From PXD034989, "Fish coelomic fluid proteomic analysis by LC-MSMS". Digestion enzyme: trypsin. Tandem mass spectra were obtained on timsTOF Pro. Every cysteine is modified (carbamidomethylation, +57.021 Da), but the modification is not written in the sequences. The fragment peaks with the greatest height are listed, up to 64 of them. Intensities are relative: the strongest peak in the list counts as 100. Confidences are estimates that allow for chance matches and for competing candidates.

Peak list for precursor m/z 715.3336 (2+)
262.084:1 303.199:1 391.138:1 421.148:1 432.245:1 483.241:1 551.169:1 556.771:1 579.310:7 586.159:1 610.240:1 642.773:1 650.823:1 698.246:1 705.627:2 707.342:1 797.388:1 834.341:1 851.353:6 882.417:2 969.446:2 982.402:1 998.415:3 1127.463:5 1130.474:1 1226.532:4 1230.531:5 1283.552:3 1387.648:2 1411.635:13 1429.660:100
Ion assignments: 303.20 [y3], 432.25 [y4], 579.31 [y5], 642.77 [y12-17^2], 851.35 [b8], 882.42 [y8], 969.45 [y9], 998.42 [b9], 1127.46 [b10], 1226.53 [b11], 1230.53 [y11], 1283.55 [b12], 1429.66 [p]
Likeliest peptide: KATCSSTDFEVGK (99%)
Mods: only the fixed ones | Formula: C59H96N16O23S | Monoisotopic mass: 1428.6555 Da | Error: -2.0 ppm | Order taken from the database: K1-A2, T3-C4, S6-D8